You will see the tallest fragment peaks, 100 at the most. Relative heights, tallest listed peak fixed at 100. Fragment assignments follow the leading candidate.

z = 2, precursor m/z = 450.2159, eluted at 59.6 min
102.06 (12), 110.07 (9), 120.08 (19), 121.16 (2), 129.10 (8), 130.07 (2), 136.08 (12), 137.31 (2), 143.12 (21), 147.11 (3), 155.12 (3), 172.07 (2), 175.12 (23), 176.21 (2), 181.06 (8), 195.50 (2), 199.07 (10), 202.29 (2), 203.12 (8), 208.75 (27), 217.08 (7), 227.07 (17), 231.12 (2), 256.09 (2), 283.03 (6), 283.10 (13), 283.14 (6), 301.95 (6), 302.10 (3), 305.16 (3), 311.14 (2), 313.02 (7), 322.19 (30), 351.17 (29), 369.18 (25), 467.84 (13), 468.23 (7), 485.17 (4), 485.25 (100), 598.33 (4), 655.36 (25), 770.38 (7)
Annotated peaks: y3 (485.25) | y2 (322.19) | y5 (655.36) | y1 (175.12) | imm. F (120.08) | b2-H2O (227.07) | a1 (102.06) | imm. Y (136.08) | a2 (217.08) | y3-NH3 (468.23) | y6 (770.38) | y4 (598.33) | y2-NH3 (305.16) | b3 (302.10)
First choice: EDGIYFR [99%]
Mods: none; Formula: C41H58N10O13; Mass error: -1.4 ppm; Matched intensity: 54%; Neutral mass: 898.417 Da

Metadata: The origin of the sample is Arabidopsis thaliana. Recorded for this sample: strain: Columbia-0; genotype: wild type. Protein cleavage by trypsin. Spectra were recorded on Q Exactive HF using HCD fragmentation.